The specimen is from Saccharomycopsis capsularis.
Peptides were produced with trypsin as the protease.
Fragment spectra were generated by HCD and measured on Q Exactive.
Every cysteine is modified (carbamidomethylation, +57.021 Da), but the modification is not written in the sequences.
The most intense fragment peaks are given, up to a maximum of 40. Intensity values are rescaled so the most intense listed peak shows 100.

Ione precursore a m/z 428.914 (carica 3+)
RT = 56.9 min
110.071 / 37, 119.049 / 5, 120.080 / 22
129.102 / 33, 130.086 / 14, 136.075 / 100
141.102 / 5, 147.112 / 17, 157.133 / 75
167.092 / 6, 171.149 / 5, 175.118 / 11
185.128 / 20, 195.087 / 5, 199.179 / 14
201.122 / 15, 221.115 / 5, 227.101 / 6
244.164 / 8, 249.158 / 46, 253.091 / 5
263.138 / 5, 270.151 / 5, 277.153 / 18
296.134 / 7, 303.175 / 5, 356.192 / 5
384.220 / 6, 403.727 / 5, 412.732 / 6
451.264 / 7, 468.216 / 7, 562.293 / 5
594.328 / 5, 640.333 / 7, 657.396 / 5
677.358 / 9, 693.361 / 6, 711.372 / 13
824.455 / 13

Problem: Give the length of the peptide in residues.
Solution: It has 12 residues.

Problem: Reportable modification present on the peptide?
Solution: Nope.

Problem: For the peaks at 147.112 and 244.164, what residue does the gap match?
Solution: Delta = 97.052; match: proline (P) (residue mass 97.053).

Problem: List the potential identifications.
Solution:
1. ALYLIATHGTPK (confidence 99%)

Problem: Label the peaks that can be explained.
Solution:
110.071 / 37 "imm(H)", 119.049 / 5 "n/a", 120.080 / 22 "n/a"
129.102 / 33 "y1-H2O", 130.086 / 14 "y1-NH3", 136.075 / 100 "imm(Y)"
141.102 / 5 "n/a", 147.112 / 17 "y1", 157.133 / 75 "a2"
167.092 / 6 "int(HG-CO)", 171.149 / 5 "n/a", 175.118 / 11 "n/a"
185.128 / 20 "b2", 195.087 / 5 "int(HG)", 199.179 / 14 "n/a"
201.122 / 15 "n/a", 221.115 / 5 "n/a", 227.101 / 6 "n/a"
244.164 / 8 "y2", 249.158 / 46 "int(LY-CO)", 253.091 / 5 "n/a"
263.138 / 5 "n/a", 270.151 / 5 "y5^2", 277.153 / 18 "int(LY)"
296.134 / 7 "int(THG)", 303.175 / 5 "n/a", 356.192 / 5 "y7^2"
384.220 / 6 "y4-H2O", 403.727 / 5 "y8-H2O^2", 412.732 / 6 "y8^2"
451.264 / 7 "n/a", 468.216 / 7 "n/a", 562.293 / 5 "n/a"
594.328 / 5 "n/a", 640.333 / 7 "y6", 657.396 / 5 "n/a"
677.358 / 9 "n/a", 693.361 / 6 "y7-H2O", 711.372 / 13 "y7"
824.455 / 13 "y8"